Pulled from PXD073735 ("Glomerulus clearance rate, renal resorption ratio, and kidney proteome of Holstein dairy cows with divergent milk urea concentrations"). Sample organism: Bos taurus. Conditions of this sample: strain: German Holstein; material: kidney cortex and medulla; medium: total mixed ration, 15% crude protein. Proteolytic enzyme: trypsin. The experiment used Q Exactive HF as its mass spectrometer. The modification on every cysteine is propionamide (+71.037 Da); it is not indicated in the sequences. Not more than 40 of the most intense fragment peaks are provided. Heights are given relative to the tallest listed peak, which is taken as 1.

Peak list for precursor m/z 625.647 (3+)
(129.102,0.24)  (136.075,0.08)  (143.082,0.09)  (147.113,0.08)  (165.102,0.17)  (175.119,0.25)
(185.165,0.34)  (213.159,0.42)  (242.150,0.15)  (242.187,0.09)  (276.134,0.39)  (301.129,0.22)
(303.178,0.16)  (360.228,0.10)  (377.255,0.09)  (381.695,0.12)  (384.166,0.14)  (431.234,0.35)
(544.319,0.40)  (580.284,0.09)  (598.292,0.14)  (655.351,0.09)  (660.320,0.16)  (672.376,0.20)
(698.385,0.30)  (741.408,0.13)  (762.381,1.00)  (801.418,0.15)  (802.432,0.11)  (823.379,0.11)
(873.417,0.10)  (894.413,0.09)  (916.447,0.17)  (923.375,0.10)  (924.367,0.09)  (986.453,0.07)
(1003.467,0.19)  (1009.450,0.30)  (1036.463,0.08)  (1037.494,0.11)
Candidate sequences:
1. LKEELQMSDEQLQQR	high
Chemical formula: C77H131N23O29S; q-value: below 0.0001; Taxon: Bos taurus; Neutral mass: 1873.919 Da; Order not shown by the fragments: L1-K2, E3-Q6
Peak identities:
175.119: y1
242.187: b2
303.178: y2
431.234: y3
544.319: y4
655.351: y5-NH3
672.376: y5
741.408: b6
801.418: y6
916.447: y7
986.453: y8-NH3
1003.467: y8
Further peaks fit a co-eluting peptide: LQDAYGGWANR/2 at m/z 625.80, with b2 242.150, y6 660.320, y7 823.379, y8 894.413, y9 1009.450